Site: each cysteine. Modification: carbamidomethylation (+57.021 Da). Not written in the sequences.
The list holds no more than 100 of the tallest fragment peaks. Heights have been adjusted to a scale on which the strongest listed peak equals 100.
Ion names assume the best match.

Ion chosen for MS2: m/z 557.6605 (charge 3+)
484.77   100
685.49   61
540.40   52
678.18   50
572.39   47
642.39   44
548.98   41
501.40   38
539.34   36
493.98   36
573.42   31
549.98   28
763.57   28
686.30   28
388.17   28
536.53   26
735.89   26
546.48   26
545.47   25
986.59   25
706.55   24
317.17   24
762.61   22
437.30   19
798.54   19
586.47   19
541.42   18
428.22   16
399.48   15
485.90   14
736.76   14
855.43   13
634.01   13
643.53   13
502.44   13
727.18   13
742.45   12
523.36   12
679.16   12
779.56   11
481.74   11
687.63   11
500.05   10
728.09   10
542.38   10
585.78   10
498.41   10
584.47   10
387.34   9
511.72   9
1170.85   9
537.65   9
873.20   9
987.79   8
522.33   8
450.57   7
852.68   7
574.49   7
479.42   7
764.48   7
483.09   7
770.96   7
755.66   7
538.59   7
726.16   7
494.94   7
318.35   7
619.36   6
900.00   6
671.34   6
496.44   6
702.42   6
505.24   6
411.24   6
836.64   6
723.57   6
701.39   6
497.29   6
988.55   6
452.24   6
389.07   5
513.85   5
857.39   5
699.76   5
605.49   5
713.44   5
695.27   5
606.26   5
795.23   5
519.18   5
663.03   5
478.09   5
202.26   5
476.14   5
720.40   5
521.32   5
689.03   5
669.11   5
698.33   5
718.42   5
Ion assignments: y3 = 317.17 | y4 = 388.17 | y5 = 501.40 | y6 = 572.39 | y7 = 685.49 | y8 = 798.54 | y9^2 = 450.57 | y14^2 = 671.34 | y15^2 = 735.89 | y16^2 = 779.56 | b7 = 701.39 | b9^2 = 437.30 | b10 = 986.59 | b10^2 = 493.98 | b12 = 1170.85 | b12^2 = 585.78 | b13^2 = 642.39 | b14^2 = 678.18 | b15^2 = 706.55 | b9-H2O = 855.43 | b9-H2O^2 = 428.22 | b10-H2O^2 = 484.77 | y4 13C = 389.07 | y5 13C = 502.44 | y7 13C = 686.30
Sequence: LSEGSVQATLLALAGLK
Estimated confidence: 0.99
Molecular formula: C74H131N19O24; Matched intensity: 44%; Bond coverage: 12 of 16; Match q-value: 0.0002; Protein: Porphobilinogen deaminase, chloroplastic (KP509_01G124300, A0A8T2VH54); Protein positions: 239-255; Organism: Ceratopteris richardii

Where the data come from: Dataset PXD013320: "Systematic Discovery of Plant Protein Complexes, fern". The sample was obtained from Ceratopteris richardii. Conditions of this sample: run type: fraction series; material: frond extract; extract: native extract, size exclusion chromatography. The sample was digested using trypsin. Spectra were acquired on Orbitrap Fusion. Fragment tolerance: 0.5 m/z.